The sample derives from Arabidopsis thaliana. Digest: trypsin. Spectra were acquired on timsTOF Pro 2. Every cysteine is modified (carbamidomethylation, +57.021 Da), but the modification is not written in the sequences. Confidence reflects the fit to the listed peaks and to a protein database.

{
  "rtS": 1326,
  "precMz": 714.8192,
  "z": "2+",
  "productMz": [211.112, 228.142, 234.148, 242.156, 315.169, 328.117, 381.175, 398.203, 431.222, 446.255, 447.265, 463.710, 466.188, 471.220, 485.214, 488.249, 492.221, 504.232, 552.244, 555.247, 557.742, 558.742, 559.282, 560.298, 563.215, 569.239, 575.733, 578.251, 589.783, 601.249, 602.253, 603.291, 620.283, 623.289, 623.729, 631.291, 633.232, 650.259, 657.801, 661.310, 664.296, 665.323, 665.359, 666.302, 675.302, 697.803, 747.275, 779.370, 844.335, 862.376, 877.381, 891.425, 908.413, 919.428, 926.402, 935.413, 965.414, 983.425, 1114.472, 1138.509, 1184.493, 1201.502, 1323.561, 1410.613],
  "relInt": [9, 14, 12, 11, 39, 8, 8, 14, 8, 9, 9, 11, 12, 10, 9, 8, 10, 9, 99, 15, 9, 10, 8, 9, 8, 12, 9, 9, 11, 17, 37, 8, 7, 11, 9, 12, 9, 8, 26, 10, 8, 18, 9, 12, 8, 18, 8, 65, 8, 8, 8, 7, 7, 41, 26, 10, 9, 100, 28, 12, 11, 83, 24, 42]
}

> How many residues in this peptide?
Peptide length = 13 residues.

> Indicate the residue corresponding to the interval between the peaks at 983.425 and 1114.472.
Delta = 131.047; match: methionine (M) (residue mass 131.040).

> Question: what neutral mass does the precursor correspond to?
A neutral mass of 1427.624 Da follows from (m/z − 1.00728) × 2.

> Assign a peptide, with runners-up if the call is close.
NLSMGM(+15.99)NLGNM(+15.99)SK - 0.99

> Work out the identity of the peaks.
y2 (234.148), y3 (381.175), y5 (552.244), y6 (665.323), y7 (779.370), y8 (926.402), y8++ (463.710), y9 (983.425), y9++ (492.221), y10 (1114.472), y10++ (557.742), y11 (1201.502), y11++ (601.249), y12++ (657.801), b3 (315.169), b6 (650.259), b8 (877.381), y4-CH4SO (431.222), y5-CH4SO (488.249), y8-H2O (908.413), y9-CH4SO (919.428), y9-H2O (965.414), y11-NH3 (1184.493), b5-H2O (485.214), b6-NH3 (633.232), b7-NH3 (747.275)

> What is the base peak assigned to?
That's y9 at m/z 983.425, in other words the last 9 residues (GMNLGNMSK), charge 1+.

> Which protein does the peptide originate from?
Proliferating cellular nuclear antigen 1 (PCNA, Q9M7Q7), residues 65 to 77 (shared; other genes: 1).